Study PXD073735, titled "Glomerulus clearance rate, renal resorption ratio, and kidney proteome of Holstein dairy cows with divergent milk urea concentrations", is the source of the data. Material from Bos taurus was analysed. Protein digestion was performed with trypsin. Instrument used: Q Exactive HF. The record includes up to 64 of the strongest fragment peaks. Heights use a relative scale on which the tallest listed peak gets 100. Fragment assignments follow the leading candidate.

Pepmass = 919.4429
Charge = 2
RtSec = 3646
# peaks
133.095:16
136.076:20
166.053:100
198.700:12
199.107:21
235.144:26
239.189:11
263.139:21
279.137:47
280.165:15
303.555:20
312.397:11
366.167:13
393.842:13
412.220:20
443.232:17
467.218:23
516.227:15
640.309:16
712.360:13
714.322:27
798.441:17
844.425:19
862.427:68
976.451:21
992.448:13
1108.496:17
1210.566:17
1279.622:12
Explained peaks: {"166.05": "y1 +M[Oxidation]", "279.14": "y2 +L", "366.17": "y3 +S", "467.22": "y4 +T", "862.43": "y8", "263.14": "b2 +VY", "976.45": "b8", "844.43": "y8-18", "443.23": "b4-18", "235.14": "a2", "199.11": "PT internal", "412.22": "PTVN internal", "714.32": "PTVNC[Propionamide]Q internal", "136.08": "Imm-Y"}
Call: VYPTVNC[Propionamide]QPLGQTSLM[Oxidation]
Estimated confidence: highly likely, 90%
Mods: propionamide on C7 and oxidation on M16 | Elemental formula: C79H128N20O26S2 | Monoisotopic mass: 1836.8750 Da | Mass error: -2.0 ppm | Share of listed intensity explained: 67% | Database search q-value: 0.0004 | Measured neutral mass: 1836.871 Da | Order not fixed by the main ion series: V1-Y2, P3-Q8, P9-Q12